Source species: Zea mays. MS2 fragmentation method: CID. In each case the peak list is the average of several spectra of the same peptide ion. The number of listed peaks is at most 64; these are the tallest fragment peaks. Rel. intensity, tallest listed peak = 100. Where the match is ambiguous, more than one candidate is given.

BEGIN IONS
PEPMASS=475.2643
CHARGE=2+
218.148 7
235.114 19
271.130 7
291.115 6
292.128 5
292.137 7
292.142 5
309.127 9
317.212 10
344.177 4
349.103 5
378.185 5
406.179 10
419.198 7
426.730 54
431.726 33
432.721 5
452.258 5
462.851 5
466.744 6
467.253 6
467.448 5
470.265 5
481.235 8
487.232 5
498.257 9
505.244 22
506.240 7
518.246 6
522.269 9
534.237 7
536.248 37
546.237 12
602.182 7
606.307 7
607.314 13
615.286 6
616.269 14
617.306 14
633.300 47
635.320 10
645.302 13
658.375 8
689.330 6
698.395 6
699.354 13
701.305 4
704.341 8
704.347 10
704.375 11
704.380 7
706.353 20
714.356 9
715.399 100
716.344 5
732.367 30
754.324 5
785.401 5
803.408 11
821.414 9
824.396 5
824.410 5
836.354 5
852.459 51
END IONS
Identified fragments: 218.148 (y2) | 235.114 (b2) | 292.142 (b3) | 309.127 (internal-HGN) | 317.212 (y3) | 378.185 (a4) | 406.179 (b4) | 426.730 (y8++) | 466.744 (precursor-NH3++) | 467.253 (precursor-NH3++ 13C) | 487.232 (b5-H2O) | 505.244 (b5) | 506.240 (b5 13C) | 615.286 (b6-H2O) | 616.269 (b6-NH3) | 633.300 (b6) | 658.375 (y6) | 704.375 (a7) | 714.356 (b7-H2O) | 715.399 (y7) | 732.367 (b7) | 785.401 (b8-H2O) | 803.408 (b8) | 852.459 (y8)
Hits:
1. PHGNVQVAK (99%)
Elemental formula: C41H68N14O12
Matched intensity: 56%
Bond coverage: 8 of 8
Residues whose order the peaks leave open: none